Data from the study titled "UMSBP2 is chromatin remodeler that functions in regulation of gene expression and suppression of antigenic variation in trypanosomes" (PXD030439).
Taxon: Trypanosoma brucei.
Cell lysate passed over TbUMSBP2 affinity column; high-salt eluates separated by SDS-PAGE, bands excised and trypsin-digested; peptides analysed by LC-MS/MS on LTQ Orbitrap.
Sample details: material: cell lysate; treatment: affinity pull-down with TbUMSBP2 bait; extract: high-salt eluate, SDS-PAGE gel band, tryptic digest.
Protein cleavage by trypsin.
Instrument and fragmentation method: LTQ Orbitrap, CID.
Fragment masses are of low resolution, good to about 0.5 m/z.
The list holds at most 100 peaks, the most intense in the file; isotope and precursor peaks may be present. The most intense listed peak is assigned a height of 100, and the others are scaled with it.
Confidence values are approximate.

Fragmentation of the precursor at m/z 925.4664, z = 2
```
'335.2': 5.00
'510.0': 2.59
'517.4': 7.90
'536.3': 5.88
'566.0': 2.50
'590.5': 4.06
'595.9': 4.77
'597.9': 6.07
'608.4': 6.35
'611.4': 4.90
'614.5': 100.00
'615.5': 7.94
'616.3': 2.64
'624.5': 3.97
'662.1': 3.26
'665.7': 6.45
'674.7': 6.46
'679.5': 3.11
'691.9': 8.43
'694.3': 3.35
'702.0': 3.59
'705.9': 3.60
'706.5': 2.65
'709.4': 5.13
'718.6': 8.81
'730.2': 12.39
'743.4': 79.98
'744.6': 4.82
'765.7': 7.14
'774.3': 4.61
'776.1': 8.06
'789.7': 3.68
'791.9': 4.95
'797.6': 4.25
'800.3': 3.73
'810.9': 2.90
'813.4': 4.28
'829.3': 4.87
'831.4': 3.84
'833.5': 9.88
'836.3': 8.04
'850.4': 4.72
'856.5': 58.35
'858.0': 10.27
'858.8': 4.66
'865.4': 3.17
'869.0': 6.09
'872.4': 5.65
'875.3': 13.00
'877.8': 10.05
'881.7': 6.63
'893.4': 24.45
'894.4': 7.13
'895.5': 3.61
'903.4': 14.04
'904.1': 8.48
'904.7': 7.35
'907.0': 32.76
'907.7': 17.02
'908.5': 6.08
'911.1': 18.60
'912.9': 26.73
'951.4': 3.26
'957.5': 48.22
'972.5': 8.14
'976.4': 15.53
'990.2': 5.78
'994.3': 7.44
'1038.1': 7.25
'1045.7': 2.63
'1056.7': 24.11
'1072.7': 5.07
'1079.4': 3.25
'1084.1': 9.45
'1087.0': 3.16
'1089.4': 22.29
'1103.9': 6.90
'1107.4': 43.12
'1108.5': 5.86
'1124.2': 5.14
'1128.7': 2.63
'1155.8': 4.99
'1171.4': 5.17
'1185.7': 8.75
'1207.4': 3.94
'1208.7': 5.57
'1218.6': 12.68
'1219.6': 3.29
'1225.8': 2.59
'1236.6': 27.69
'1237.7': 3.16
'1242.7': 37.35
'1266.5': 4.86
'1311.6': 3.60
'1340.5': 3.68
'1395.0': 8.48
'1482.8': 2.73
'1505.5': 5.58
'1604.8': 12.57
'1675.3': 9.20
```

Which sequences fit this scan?
YSDELGEVTLEPTAVAR (prob. 99%)

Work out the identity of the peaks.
{"517.4": "y5", "608.4": "b5", "614.5": "y6", "615.5": "y6 M+1", "743.4": "y7", "744.6": "y7 M+1", "856.5": "y8", "893.4": "b8", "894.4": "b8 M+1", "957.5": "y9", "976.4": "b9-H2O", "1056.7": "y10", "1107.4": "b10", "1108.5": "b10 M+1", "1185.7": "y11", "1218.6": "b11-H2O", "1219.6": "b11-H2O M+1", "1225.8": "y12-NH3", "1236.6": "b11", "1237.7": "b11 M+1", "1242.7": "y12", "1604.8": "b15"}

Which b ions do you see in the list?
b5, b8, b10, b11 and b15.

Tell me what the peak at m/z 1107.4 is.
m/z 1107.4 represents b10, namely the first 10 residues (YSDELGEVTL), charge 1+.